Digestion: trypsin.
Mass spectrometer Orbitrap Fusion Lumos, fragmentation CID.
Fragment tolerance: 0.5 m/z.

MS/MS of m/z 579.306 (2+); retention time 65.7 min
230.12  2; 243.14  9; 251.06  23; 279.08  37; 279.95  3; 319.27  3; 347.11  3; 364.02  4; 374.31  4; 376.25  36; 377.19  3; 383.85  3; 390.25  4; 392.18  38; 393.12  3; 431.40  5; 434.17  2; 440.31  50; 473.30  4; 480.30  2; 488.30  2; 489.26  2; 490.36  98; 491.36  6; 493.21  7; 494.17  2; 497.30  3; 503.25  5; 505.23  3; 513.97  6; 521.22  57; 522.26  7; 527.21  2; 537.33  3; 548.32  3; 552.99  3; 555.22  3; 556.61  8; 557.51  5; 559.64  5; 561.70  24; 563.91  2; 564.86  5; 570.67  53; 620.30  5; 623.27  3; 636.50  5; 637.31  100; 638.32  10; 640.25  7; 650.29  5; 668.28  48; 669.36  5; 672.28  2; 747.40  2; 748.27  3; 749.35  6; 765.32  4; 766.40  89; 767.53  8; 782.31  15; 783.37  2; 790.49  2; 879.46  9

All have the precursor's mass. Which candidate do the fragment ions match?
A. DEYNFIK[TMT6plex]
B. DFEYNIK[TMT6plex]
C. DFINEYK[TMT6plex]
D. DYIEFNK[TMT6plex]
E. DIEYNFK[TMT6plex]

DYIEFNK[TMT6plex], labeled D. Ion types: b and y; matched: 6 for A, 9 for B, 6 for C, 12 for D and 5 for E.

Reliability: 99%
Annotation:
| m/z | ion |
|---|---|
| 376.25 | y1 |
| 490.36 | y2 |
| 637.31 | y3 |
| 766.40 | y4 |
| 879.46 | y5 |
| 440.31 | y5 2+ |
| 279.08 | b2 |
| 392.18 | b3 |
| 521.22 | b4 |
| 668.28 | b5 |
| 782.31 | b6 |
| 473.30 | y2-NH3 |
| 620.30 | y3-NH3 |
| 749.35 | y4-NH3 |
| 503.25 | b4-H2O |
| 650.29 | b5-H2O |
| 765.32 | b6-NH3 |
| 251.06 | a2 |
| 493.21 | a4 |
| 640.25 | a5 |
| 570.67 | precursor-H2O 2+ |
| 377.19 | y1 iso1 |
| 393.12 | b3 iso1 |
| 491.36 | y2 iso1 |
| 522.26 | b4 iso1 |
| 638.32 | y3 iso1 |
| 669.36 | b5 iso1 |
| 767.53 | y4 iso1 |
| 783.37 | b6 iso1 |